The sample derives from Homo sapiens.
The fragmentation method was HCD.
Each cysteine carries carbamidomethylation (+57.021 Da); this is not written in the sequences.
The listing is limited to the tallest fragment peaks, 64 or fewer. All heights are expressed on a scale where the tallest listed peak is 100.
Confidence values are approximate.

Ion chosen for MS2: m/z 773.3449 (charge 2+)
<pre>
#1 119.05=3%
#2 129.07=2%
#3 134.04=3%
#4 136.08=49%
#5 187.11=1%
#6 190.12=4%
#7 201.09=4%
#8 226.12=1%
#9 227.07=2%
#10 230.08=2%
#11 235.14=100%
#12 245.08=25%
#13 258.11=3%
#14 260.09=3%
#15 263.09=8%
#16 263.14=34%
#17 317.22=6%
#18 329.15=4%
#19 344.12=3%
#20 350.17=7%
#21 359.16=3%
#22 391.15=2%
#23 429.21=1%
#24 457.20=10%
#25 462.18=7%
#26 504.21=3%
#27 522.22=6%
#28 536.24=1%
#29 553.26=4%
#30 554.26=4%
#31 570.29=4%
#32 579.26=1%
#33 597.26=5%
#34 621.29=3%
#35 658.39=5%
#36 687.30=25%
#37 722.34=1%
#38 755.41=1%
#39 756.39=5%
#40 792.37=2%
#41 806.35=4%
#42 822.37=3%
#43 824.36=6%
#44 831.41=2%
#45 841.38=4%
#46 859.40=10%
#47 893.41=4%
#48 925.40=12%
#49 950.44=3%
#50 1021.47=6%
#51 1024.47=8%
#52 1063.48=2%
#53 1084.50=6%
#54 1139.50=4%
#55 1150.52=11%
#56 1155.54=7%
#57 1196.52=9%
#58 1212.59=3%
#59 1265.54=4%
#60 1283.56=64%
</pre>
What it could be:
  YVSGDVTHPQAGAED (99%)
Mods: none
Molecular formula: C65H96N18O26
Mass error: +0.6 ppm
Matched intensity: 82%
Taxon: Homo sapiens
Observed mass: 1544.675 Da
Fragment annotation: 129.07 (internal AG) | 134.04 (y(1)) | 136.08 (imm Y) | 187.11 (internal VS) | 201.09 (internal AE) | 226.12 (internal PQ) | 235.14 (a(2)) | 245.08 (y(2)-H2O) | 258.11 (internal GAE) | 260.09 (internal SGD) | 263.09 (y(2)) | 263.14 (b(2)) | 329.15 (internal AGAE) | 350.17 (b(3)) | 359.16 (internal VSGD) | 391.15 (y(4)) | 462.18 (y(5)) | 504.21 (b(5)-H2O) | 522.22 (b(5)) | 554.26 (internal PQAGAE) | 621.29 (b(6)) | 687.30 (y(7)) | 722.34 (b(7)) | 806.35 (y(8)-H2O) | 824.36 (y(8)) | 831.41 (a(8)) | 841.38 (b(8)-H2O) | 859.40 (b(8)) | 925.40 (y(9)) | 1024.47 (y(10)) | 1084.50 (b(10)) | 1139.50 (y(11)) | 1155.54 (b(11)) | 1196.52 (y(12)) | 1265.54 (y(13)-H2O) | 1283.56 (y(13))